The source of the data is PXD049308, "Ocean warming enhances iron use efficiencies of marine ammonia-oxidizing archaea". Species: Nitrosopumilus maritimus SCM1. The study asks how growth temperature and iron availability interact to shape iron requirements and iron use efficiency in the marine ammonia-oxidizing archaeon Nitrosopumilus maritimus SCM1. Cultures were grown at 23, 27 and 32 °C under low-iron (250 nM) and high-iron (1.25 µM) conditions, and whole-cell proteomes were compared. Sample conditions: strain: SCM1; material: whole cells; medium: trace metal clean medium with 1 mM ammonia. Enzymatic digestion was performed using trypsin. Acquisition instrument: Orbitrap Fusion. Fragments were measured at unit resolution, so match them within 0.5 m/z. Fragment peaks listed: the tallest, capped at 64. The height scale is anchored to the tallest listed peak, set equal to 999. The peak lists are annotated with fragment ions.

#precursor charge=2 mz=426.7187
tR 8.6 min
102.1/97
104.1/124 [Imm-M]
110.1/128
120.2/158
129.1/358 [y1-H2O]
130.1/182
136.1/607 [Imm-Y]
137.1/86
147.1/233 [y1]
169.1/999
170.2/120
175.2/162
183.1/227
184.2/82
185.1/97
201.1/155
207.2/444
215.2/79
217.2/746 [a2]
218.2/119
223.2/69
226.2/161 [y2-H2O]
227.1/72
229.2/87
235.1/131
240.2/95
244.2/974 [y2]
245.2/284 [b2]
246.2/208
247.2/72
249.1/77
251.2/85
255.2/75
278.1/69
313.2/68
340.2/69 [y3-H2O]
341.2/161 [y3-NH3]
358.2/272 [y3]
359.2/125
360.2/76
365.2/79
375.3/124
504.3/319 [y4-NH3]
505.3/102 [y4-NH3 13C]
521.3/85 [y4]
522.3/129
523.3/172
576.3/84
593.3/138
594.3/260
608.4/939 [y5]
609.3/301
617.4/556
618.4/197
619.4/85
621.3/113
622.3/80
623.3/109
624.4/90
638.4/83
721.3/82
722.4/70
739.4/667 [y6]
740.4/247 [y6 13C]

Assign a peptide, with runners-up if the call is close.
1) IMSYNPK (prob. 99%)

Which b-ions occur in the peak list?
b2.

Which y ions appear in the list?
y1, y2, y3, y4, y5 and y6.

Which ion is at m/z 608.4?
Ion y5 is the peak at m/z 608.4: the last 5 residues (SYNPK), charge 1+.